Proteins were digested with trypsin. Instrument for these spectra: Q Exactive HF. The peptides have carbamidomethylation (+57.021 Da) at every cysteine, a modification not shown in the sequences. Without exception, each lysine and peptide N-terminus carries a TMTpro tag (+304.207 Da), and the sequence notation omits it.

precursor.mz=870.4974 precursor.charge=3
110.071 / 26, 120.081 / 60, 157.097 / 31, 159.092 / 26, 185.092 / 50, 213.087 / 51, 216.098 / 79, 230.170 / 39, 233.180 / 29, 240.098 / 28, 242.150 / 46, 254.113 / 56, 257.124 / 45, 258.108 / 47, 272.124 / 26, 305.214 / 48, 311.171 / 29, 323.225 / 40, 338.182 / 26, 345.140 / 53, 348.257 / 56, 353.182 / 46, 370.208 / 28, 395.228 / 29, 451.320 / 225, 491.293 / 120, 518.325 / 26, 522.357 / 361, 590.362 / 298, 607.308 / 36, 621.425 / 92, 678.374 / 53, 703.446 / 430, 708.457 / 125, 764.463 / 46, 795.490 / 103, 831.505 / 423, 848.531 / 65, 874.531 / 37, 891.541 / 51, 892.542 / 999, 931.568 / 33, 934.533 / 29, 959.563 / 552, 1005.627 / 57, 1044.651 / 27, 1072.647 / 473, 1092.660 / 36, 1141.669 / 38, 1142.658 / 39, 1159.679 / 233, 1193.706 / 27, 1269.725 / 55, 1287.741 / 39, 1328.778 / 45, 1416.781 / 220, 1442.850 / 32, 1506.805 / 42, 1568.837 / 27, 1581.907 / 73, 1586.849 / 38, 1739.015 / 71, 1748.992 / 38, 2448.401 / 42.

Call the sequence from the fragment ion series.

Precursor neutral mass is 2608.470 Da (m/z 870.4974, charge state 3+).

y series (read from the C-terminus; start 19.018, water plus a proton):
y1 451.320: +432.302 = K(+304.21)
y2 522.357: +71.037 = A
y3 621.425: +99.068 = V
y4 708.457: +87.032 = S
y5 795.490: +87.033 = S
y6 892.542: +97.052 = P
y7 1005.627: +113.085 = L/I
y8 1092.660: +87.033 = S
y9 1193.706: +101.046 = T
Remaining mass between the last y ion and MH+: 1415.77 = residues not identified by this step

b series | from N-terminus | start H+ (1.007):
b1 491.293: +490.286 = W with the terminal +304.21
b2 590.362: +99.069 = V
b3 703.446: +113.084 = L/I
b4 831.505: +128.059 = Q
b5 959.563: +128.058 = Q
b6 1072.647: +113.084 = L/I
b7 1159.679: +87.032 = S
b8 1287.741: +128.062 = Q
b9 1416.781: +129.040 = E

Assigned peptide WVLQQLSQETSLPSSVAK, theoretical mass 2608.472 Da. These steps cannot tell L from I.

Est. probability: 99%
Fragment assignments: y1 (451.32), y2 (522.36), y3 (621.43), y4 (708.46), y5 (795.49), y6 (892.54), y7 (1005.63), y8 (1092.66), y9 (1193.71), b1 (491.29), b2 (590.36), b3 (703.45), b4 (831.51), b5 (959.56), b6 (1072.65), b7 (1159.68), b8 (1287.74), b9 (1416.78), y6-H2O (874.53), b7-H2O (1141.67), b7-NH3 (1142.66), b8-H2O (1269.73), b11-H2O (1586.85), a5 (931.57), a6 (1044.65), internal-PS-CO (157.10), internal-PS (185.09), internal-SQ (216.10), internal-QE-H2O (240.10), internal-LQ (242.15), internal-PSS-H2O (254.11), internal-QQ (257.12), internal-QE (258.11), internal-PSS (272.12), internal-SQE (345.14), internal-LQQ (370.21), Imm-W (159.09), whole tag (305.21)